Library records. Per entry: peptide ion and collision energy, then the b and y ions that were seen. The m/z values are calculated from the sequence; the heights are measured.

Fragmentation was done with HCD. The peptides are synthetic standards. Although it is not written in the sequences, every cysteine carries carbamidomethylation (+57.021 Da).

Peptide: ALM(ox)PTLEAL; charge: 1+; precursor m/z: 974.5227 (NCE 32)
#1 [132.102 60] "y1"
#2 [185.128 470] "b2"
#3 [203.139 140] "y2"
#4 [332.164 840] "b3"
#5 [530.264 290] "b5"
#6 [643.366 1000] "y6"
#7 [772.391 160] "b7"
#8 [790.401 70] "y7"
#9 [843.428 60] "b8"

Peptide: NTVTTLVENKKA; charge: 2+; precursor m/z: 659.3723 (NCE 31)
#1 [216.098 620] "b2"
#2 [218.150 120] "y2"
#3 [315.166 220] "b3"
#4 [346.245 70] "y3"
#5 [416.214 90] "b4"
#6 [451.769 40] "y8++"
#7 [460.288 140] "y4"
#8 [502.293 80] "y9++"
#9 [517.262 10] "b5"
#10 [551.827 170] "y10++"
#11 [589.330 210] "y5"
#12 [602.351 90] "y11++"
#13 [630.346 20] "b6"
#14 [688.399 300] "y6"
#15 [801.483 220] "y7"
#16 [902.531 380] "y8"
#17 [1003.578 1000] "y9"
#18 [1102.647 350] "y10"

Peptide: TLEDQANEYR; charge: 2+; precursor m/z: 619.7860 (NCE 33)
#1 [175.119 140] "y1"
#2 [215.139 550] "b2"
#3 [338.182 160] "y2"
#4 [344.182 70] "b3"
#5 [459.209 30] "b4"
#6 [467.225 80] "y3"
#7 [569.262 20] "y9++"
#8 [581.268 230] "y4"
#9 [652.305 370] "y5"
#10 [658.304 10] "b6"
#11 [780.363 290] "y6"
#12 [895.390 510] "y7"
#13 [1024.433 1000] "y8"
#14 [1137.517 30] "y9"

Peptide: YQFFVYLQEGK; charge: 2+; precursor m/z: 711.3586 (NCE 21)
#1 [147.113 40] "y1"
#2 [204.134 50] "y2"
#3 [292.129 790] "b2"
#4 [333.177 50] "y3"
#5 [439.198 230] "b3"
#6 [461.235 70] "y4"
#7 [565.798 40] "y9++"
#8 [574.320 100] "y5"
#9 [586.266 90] "b4"
#10 [629.827 410] "y10++"
#11 [685.334 100] "b5"
#12 [737.383 310] "y6"
#13 [836.451 240] "y7"
#14 [961.482 30] "b7"
#15 [983.520 390] "y8"
#16 [1130.588 1000] "y9"
#17 [1275.604 30] "b10"